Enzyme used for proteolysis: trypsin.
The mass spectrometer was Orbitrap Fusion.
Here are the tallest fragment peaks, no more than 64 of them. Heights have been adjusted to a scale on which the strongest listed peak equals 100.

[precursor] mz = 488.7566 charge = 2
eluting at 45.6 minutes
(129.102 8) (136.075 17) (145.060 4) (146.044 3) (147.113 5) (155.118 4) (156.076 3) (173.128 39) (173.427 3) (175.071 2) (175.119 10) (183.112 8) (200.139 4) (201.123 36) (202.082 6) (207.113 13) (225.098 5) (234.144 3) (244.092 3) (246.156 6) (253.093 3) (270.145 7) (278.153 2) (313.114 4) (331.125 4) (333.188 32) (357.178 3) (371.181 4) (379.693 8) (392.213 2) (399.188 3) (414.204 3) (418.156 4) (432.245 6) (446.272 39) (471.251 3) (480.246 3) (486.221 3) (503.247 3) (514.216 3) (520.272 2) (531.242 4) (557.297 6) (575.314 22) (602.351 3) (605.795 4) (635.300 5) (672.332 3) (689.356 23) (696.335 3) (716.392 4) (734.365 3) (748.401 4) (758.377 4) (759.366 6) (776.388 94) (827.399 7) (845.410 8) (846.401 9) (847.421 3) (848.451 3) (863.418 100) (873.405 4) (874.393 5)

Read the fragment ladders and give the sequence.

Precursor: m/z 488.7566; charge: 2+; neutral mass: 975.499 Da.

The y ions, taken from the C-terminus, build up from water plus a proton (19.018):
y1 175.119: +156.101 = R
y2 246.156: +71.037 = A
y3 333.188: +87.032 = S
y4 446.272: +113.084 = L/I
y5 575.314: +129.042 = E
y6 689.356: +114.042 = N
y7 776.388: +87.032 = S
y8 863.418: +87.030 = S
From the final y ion to the whole peptide (MH+): 113.09 = L/I

b series, read from the N-terminus, starting from a proton (1.007):
b2 201.123: +200.116 = a gap that could be L/I + S, or T + V
b(n) 531.242: +330.119 = an unread stretch

Calculated mass 975.499 Da; matched peptide ISSNELSAR. The masses do not tell L from I, so that choice is not read from the ladders.

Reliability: 0.99
Matched peaks: 863.418 y8+; 776.388 y7+; 446.272 y4+; 173.128 a2+; 201.123 b2+; 333.188 y3+; 689.356 y6+; 575.314 y5+; 175.119 y1+; 846.401 y8-NH3+; 845.410 y8-H2O+; 183.112 b2-H2O+; 379.693 y7-H2O++; 270.145 b3-H2O+; 557.297 y5-H2O+; 759.366 y7-NH3+; 246.156 y2+; 202.082 int SN; 331.125 int SNE; 758.377 y7-H2O+; 313.114 int SNE-H2O; 531.242 b5+; 418.156 int SSNE; 357.178 int NEL; 514.216 b5-NH3+; 244.092 int NE; 480.246 precursor-NH3++; 672.332 y6-NH3+; 503.247 a5+; 175.071 int SS